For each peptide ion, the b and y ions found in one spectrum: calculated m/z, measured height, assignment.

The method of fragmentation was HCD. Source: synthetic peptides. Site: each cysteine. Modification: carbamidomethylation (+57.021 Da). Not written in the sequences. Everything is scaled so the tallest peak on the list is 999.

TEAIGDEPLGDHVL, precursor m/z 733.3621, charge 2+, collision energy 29
132.102 <7> [y1]
231.098 <655> [b2]
302.135 <999> [b3]
368.229 <76> [y3]
375.711 <10> [y7^2+]
415.219 <73> [b4]
472.240 <12> [b5]
483.256 <21> [y4]
526.256 <7> [y10^2+]
540.278 <94> [y5]
582.798 <46> [y11^2+]
587.267 <23> [b6]
618.317 <38> [y12^2+]
653.362 <18> [y6]
667.815 <5> [b13^2+]
682.838 <3> [y13^2+]
716.310 <18> [b7]
750.414 <350> [y7]
813.362 <3> [b8]
879.457 <104> [y8]
926.447 <6> [b9]
994.484 <93> [y9]
1051.505 <706> [y10]
1164.589 <192> [y11]
1235.627 <186> [y12]
1364.669 <4> [y13]

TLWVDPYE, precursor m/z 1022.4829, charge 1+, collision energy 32
215.139 <235> [b2]
311.124 <430> [y2]
401.218 <372> [b3]
408.177 <999> [y3]
500.287 <123> [b4]
523.203 <301> [y4]

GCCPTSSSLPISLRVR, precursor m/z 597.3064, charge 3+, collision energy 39
175.119 <209> [y1]
218.059 <271> [b2]
274.187 <42> [y2]
378.090 <55> [b3]
420.774 <240> [y7^2+]
430.288 <18> [y3]
477.316 <50> [y8^2+]
520.832 <81> [y9^2+]
543.373 <23> [y4]
564.348 <161> [y10^2+]
607.864 <289> [y11^2+]
630.405 <54> [y5]
658.388 <339> [y12^2+]
706.915 <999> [y13^2+]
743.489 <18> [y6]
786.930 <282> [y14^2+]
840.541 <323> [y7]
1040.657 <27> [y9]
1127.690 <26> [y10]
1214.722 <44> [y11]
1315.769 <27> [y12]

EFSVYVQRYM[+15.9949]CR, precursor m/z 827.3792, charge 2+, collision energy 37
175.119 <999> [y1]
277.118 <685> [b2]
335.150 <399> [y2]
364.150 <844> [b3]
463.219 <225> [b4]
482.185 <53> [y3]
626.282 <127> [b5]
645.248 <78> [y4]
1009.510 <240> [b8]
1172.573 <63> [b9]